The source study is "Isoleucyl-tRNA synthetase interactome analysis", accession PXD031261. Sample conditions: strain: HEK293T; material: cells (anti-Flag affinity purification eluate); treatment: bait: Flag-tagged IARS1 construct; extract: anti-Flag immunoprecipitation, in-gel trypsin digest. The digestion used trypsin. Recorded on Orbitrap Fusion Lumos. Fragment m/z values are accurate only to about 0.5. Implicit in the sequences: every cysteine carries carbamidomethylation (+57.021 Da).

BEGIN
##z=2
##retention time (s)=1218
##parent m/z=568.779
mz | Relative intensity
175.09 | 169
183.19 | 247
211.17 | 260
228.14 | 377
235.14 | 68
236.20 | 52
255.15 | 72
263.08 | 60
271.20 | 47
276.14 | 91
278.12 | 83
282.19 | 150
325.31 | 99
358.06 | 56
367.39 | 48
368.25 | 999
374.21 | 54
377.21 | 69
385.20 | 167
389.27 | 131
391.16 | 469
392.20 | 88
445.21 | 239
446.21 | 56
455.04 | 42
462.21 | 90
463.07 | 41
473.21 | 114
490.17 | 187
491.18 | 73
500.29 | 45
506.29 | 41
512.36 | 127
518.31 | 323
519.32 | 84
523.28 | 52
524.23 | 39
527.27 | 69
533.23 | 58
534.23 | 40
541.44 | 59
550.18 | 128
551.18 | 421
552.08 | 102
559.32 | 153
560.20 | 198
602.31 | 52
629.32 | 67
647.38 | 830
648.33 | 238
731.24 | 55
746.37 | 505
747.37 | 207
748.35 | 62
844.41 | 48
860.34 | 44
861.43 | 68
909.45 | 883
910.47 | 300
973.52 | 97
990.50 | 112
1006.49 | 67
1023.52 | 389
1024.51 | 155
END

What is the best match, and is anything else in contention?
INM(diox)VEELEK
Confidence: very likely

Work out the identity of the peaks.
[(276.14, "y2"), (389.27, "y3"), (518.31, "y4"), (647.38, "y5"), (746.37, "y6"), (909.45, "y7"), (1023.52, "y8"), (512.36, "y8^2"), (228.14, "b2"), (391.16, "b3"), (490.17, "b4"), (748.35, "b6"), (861.43, "b7"), (990.50, "b8"), (500.29, "y4-H2O"), (629.32, "y5-H2O"), (1006.49, "y8-NH3"), (211.17, "b2-NH3"), (374.21, "b3-NH3"), (473.21, "b4-NH3"), (602.31, "b5-NH3"), (731.24, "b6-NH3"), (844.41, "b7-NH3"), (973.52, "b8-NH3"), (462.21, "a4"), (392.20, "b3+i"), (491.18, "b4+i"), (519.32, "y4+i"), (648.33, "y5+i"), (747.37, "y6+i"), (910.47, "y7+i"), (1024.51, "y8+i")]